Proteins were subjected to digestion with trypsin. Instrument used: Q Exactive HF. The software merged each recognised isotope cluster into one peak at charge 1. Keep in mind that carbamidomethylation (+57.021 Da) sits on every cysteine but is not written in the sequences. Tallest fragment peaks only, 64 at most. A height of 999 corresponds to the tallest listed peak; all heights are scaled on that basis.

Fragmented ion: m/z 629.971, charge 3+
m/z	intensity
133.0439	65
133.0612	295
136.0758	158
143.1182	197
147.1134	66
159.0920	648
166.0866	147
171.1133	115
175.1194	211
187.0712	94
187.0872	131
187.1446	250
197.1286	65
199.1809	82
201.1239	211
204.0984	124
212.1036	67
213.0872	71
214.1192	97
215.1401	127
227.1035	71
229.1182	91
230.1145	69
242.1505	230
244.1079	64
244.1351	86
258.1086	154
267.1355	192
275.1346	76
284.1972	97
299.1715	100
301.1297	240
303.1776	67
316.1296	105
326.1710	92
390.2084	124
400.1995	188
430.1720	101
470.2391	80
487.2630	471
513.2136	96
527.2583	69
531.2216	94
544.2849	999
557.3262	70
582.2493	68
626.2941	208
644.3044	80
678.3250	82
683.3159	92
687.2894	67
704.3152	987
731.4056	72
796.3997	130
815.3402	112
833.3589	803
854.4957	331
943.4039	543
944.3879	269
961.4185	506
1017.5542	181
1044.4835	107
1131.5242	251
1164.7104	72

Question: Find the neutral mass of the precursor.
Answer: Using (m/z − 1.00728) × 3, the mass is 1886.891 Da.

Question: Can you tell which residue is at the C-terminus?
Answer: The residue is arginine (R).

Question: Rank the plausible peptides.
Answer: {"GGWETILGIQECGPSQR": "very strong"}

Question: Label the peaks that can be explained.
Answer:
544.2849 y5
704.3152 y6
833.3589 y7
159.0920 imm. W
943.4039 y8-H2O
961.4185 y8
487.2630 y4
944.3879 y8-NH3
1131.5242 y10
187.1446 internal TI-CO
301.1297 b3
242.1505 internal IQ
175.1194 y1
626.2941 b6-H2O
143.1182 internal LG-CO
258.1086 internal QE
796.3997 b8-H2O
215.1401 internal TI
390.2084 y3
171.1133 internal LG
815.3402 y7-H2O
316.1296 internal WE
430.1720 b4
299.1715 internal GIQ
284.1972 internal ILG
513.2136 b5-H2O
531.2216 b5
244.1351 y4^2+
470.2391 y4-NH3
644.3044 b6
230.1145 internal QE-CO
527.2583 y5-NH3
687.2894 y6-NH3
303.1776 y2
197.1286 internal TI-H2O
133.0439 imm. C(cam)
244.1079 internal GW

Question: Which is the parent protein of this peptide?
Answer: allantoicase (SMACR_02497, A0A8S8ZGK0), residues 141 to 157.